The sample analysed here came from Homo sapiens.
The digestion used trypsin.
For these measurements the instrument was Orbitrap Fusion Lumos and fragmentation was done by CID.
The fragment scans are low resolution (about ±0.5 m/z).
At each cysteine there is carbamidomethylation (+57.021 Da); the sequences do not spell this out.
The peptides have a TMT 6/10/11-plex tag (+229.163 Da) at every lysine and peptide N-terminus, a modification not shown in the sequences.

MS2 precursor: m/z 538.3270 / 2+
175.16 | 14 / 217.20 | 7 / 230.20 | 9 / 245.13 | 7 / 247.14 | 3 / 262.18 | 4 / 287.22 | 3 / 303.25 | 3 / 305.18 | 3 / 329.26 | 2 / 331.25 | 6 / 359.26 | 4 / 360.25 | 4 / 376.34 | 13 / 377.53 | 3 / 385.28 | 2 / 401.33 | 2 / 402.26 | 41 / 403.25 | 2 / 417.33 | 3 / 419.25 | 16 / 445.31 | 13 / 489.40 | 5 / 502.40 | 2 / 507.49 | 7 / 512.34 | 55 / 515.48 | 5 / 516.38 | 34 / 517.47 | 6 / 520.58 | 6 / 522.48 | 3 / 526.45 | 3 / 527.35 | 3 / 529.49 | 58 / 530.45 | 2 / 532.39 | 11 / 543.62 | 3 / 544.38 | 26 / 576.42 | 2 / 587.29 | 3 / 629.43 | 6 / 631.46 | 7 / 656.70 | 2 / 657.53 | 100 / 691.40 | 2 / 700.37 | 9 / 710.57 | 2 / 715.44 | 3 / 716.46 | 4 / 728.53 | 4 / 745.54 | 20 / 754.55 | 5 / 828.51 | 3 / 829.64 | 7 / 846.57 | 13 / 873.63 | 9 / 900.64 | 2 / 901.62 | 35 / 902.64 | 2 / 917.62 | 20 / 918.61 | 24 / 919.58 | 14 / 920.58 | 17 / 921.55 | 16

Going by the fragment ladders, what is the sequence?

The 2+ precursor ion, m/z 538.3270, has neutral mass 1074.639 Da.

The y series goes from the C-terminus, and its starting value is water plus a proton (19.018):
y1 175.16: +156.14 = R
y3 419.25: +244.09 = possibly D + E, or F + P, or L/I + M, or M(+15.99) + P
y4 532.39: +113.14 = L/I
y5 631.46: +99.07 = V
y6 745.54: +114.08 = N
Taking the last y ion from MH+ leaves 330.11 = T with the terminal +229.16

The b series goes from the N-terminus, and its starting value is a proton (1.007):
b1 331.25: +330.24 = T with the terminal +229.16
b2 445.31: +114.06 = N
b3 544.38: +99.07 = V
b4 657.53: +113.15 = L/I
b5 754.55: +97.02 = P
b6 901.62: +147.07 = F
Last b ion to whole peptide (MH+, less water): 156.02 = R

The peptide assignment is TNVLPFR, for which the calculated mass is 1074.639 Da. The mass differences alone cannot distinguish L from I.

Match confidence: secure
Ions assigned: y1 = 175.16, a1 = 303.25, y2-NH3 = 305.18, b1 = 331.25, y3-H2O = 401.33, y3-NH3 = 402.26, y3-NH3 13C = 403.25, a2 = 417.33, y3 = 419.25, b2 = 445.31, a3 = 516.38, b3-H2O = 526.45, parent-H2O^2+ = 529.49, y4 = 532.39, b3 = 544.38, a4 = 629.43, y5 = 631.46, b4 = 657.53, y6-NH3 = 728.53, y6 = 745.54, b5 = 754.55, a6 = 873.63, b6 = 901.62, b6 13C = 902.64